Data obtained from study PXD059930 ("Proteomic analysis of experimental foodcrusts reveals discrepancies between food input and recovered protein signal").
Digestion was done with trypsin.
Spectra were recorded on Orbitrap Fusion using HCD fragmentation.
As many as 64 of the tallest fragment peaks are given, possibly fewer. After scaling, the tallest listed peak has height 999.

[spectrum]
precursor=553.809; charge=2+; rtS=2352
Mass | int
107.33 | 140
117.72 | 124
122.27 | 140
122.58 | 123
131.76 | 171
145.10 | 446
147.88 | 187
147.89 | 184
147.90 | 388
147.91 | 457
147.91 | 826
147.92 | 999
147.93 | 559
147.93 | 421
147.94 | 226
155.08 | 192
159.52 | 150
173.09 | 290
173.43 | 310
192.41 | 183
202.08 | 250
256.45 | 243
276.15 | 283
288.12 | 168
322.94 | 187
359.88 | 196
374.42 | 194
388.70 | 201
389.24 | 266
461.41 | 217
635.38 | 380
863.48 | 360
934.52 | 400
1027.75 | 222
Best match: ATADLFVLEK
Confidence: 99%
Modifications: none | Chemical formula: C51H83N11O16 | Theoretical neutral mass: 1105.6019 Da | Backbone bonds with an ion: 5 of 9 | Order not fixed by the main ion series: A1-T2, D4-L5, F6-V7, E9-K10
Fragment annotation: 145.10 = a(2); 155.08 = b(2)-H2O; 173.09 = b(2); 276.15 = y(2); 288.12 = int. TAD; 389.24 = y(3); 635.38 = y(5); 863.48 = y(7); 934.52 = y(8)